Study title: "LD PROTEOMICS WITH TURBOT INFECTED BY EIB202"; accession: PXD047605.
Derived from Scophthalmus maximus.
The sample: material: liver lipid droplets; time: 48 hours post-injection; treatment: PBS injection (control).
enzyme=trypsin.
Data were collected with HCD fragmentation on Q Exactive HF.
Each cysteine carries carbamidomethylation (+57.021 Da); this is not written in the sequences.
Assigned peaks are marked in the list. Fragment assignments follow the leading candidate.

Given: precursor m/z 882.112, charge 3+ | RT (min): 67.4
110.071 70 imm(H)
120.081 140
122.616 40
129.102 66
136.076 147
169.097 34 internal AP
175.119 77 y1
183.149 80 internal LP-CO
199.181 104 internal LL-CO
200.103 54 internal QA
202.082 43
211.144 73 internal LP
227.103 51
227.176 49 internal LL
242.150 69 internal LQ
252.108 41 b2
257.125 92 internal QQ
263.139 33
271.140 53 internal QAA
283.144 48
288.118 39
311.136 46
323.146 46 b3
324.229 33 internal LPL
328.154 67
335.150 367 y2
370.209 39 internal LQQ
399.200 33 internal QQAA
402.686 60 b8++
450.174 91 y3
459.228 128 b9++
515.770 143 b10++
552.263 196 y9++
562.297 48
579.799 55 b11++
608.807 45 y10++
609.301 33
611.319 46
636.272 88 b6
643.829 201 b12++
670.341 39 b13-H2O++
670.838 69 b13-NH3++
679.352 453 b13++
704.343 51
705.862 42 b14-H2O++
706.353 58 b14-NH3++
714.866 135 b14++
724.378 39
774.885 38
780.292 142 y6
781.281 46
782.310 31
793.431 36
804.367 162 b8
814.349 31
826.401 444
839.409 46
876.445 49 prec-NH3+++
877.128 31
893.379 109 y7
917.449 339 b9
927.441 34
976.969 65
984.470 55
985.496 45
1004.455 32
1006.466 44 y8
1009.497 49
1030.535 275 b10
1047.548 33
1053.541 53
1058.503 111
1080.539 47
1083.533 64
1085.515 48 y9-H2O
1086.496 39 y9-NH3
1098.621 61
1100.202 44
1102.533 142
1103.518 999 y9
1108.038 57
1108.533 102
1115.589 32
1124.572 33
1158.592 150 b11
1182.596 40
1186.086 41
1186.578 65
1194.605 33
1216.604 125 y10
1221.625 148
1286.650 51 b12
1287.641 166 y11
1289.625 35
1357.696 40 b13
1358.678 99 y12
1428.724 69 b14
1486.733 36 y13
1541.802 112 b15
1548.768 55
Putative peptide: HNAPDTPALLQQAALPLLTNDN[Deamidated]CR
Est. probability: 98%
PTMs: deamidation on N22 | Molecular formula: C112H182N34O38S | Calculated monoisotopic mass: 2643.3075 Da | Bonds covered: 17 of 23 | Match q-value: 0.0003 | Residues the ladder does not order: H1-N2, P4-T6, P7-A8, T19-D21